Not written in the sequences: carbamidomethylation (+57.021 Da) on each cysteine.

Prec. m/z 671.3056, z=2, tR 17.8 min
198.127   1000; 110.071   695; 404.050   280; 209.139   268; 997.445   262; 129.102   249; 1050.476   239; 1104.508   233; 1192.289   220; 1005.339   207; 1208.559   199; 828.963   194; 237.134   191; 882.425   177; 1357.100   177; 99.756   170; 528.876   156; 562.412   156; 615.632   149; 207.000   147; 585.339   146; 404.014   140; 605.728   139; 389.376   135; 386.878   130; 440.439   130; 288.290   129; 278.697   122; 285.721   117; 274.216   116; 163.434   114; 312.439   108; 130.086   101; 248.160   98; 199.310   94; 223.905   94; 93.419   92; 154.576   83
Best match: ICADCHHTVTK (prob. 0.90)
Modified residues: only the fixed ones
Molecular formula: C54H88N18O18S2
Error: +0.1 ppm
Matched intensity: 26%
Source protein: Putative centaurin alpha (A0A3Q0KKI3)
Position in protein: 22-32
Protein's organism: Schistosoma mansoni
Observed mass: 1340.597 Da
Ion assignments:
- H immonium, 110.071
- y8, 997.445
- y1-H2O, 129.102
- y9-H2O, 1050.476
- y7, 882.425
- y5, 585.339
- y1-NH3, 130.086
- y2, 248.160

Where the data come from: Sample organism: Schistosoma mansoni. Experimental condition: material: esophageal fragment of adult worm; time: adult, 45 days after mouse infection. Digestion protease: trypsin. The peptides were measured on Q Exactive HF.